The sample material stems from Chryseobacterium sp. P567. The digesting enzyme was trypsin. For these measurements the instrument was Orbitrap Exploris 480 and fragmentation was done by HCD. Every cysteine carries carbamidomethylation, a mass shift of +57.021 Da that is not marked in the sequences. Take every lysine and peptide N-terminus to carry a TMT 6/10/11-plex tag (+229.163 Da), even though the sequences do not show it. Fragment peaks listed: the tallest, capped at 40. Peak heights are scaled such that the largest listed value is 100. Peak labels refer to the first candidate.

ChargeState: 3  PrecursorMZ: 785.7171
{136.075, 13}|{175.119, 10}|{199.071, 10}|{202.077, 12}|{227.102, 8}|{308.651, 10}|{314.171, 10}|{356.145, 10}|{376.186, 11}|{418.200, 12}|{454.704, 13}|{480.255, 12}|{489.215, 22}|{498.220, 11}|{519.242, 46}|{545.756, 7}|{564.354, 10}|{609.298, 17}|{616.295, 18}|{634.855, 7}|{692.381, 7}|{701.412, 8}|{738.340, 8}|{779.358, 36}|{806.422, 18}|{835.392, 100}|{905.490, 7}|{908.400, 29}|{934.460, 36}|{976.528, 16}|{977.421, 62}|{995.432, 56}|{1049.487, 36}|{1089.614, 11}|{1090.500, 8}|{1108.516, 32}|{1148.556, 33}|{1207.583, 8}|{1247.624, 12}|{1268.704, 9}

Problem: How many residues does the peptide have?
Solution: It contains 18 residues.

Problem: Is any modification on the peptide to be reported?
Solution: None to report.

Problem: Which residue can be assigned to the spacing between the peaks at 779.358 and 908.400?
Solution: The residue mass of glutamate (E) is 129.043, which matches the gap of 129.042.

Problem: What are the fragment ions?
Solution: imm(Y) 136.075, y1 175.119, int EP 227.102, int VVD 314.171, int PEE 356.145, y7++ 418.200, y4 480.255, b2 519.242, y5 609.298, b3 616.295, y6 738.340, b4 779.358, y7 835.392, b5 908.400, y8 934.460, b6-H2O 977.421, b6 995.432, y9 1049.487, b7-H2O 1090.500, b7 1108.516, y10 1148.556, b8 1207.583, y11 1247.624

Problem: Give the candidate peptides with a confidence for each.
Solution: {"CEPYESLVVDVPEEFASR": "99%"}

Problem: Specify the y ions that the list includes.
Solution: y1, y4, y5, y6, y7, y8, y9, y10 and y11.